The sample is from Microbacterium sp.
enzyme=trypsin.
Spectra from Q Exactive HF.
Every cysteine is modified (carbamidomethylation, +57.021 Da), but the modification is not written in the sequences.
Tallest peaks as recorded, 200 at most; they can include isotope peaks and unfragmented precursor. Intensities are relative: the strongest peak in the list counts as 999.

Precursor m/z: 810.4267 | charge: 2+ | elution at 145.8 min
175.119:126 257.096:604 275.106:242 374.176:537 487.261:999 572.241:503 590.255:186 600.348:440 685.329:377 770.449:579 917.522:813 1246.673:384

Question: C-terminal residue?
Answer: Arginine, written R.

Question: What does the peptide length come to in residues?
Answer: The peptide is 15 residues long.

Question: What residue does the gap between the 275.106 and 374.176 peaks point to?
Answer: The residue matching the gap of 99.070 is valine (V), residue mass 99.068.

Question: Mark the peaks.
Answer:
487.261 → y5
917.522 → y9
257.096 → b2-H2O
770.449 → y8
374.176 → b3
572.241 → b5-H2O
600.348 → y6
1246.673 → y12
685.329 → b6-H2O
275.106 → b2
590.255 → b5
175.119 → y1

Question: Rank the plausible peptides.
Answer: [Acetyl]-TMVDTLFGLIPAGSR
Estimated probability: 99%
Other contenders: -

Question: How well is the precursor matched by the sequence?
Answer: A theoretical m/z of 810.4267 puts the error at 0.0 ppm.